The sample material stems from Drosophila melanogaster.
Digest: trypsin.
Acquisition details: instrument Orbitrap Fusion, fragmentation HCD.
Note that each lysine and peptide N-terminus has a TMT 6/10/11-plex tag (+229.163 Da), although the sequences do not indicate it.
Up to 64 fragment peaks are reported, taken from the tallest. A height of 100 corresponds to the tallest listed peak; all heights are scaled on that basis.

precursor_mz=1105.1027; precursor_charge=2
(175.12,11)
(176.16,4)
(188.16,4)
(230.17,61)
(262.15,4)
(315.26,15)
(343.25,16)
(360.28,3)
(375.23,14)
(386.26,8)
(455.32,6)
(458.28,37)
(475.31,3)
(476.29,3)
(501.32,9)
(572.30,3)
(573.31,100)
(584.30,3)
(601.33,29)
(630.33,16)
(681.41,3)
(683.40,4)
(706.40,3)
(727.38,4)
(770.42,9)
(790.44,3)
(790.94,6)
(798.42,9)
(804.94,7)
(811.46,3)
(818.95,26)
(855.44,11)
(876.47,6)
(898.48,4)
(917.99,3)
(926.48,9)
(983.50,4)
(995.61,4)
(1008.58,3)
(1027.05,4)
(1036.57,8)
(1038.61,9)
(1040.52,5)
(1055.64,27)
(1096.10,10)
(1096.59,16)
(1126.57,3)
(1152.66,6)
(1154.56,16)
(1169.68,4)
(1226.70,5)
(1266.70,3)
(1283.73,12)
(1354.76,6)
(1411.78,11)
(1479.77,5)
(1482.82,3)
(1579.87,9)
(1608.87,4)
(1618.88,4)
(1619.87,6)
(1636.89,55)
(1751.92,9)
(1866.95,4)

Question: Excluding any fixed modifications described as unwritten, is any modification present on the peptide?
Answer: No modification to report.

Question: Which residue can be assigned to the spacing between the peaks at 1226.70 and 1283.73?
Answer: The difference is 57.03, which corresponds to glycine (G), residue mass 57.02.

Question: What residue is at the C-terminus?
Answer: The residue is arginine (R).

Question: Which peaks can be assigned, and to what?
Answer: 175.12 y1 | 230.17 tag ion | 262.15 y2 | 315.26 a1 | 343.25 b1 | 375.23 y3 | 455.32 PK internal | 458.28 b2 | 573.31 b3 | 584.30 y5-NH3 | 601.33 y5 | 630.33 b4 | 681.41 PKPE internal | 706.40 y12 2+ | 727.38 b5 | 770.42 a6 | 790.44 y14 2+ | 798.42 b6 | 804.94 b13 2+ | 818.95 y15 2+ | 855.44 b7 | 876.47 y16 2+ | 898.48 a8 | 917.99 b15 2+ | 926.48 b8 | 983.50 b9 | 1038.61 y7-NH3 | 1040.52 b10 | 1055.64 y7 | 1096.10 precursor-H2O 2+ | 1096.59 precursor-NH3 2+ | 1126.57 a11 | 1152.66 y8-NH3 | 1154.56 b11 | 1169.68 y8 | 1226.70 y9 | 1266.70 y10-NH3 | 1283.73 y10 | 1354.76 y11 | 1411.78 y12 | 1482.82 y13 | 1579.87 y14 | 1608.87 b13 | 1618.88 y15-H2O | 1619.87 y15-NH3 | 1636.89 y15 | 1751.92 y16 | 1866.95 y17

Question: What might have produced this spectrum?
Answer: LDDGPAGAGGNPKPELSR
Confidence: 0.99
Next best: -

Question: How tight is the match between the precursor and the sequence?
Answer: Calc. m/z 1105.1025, error +0.2 ppm.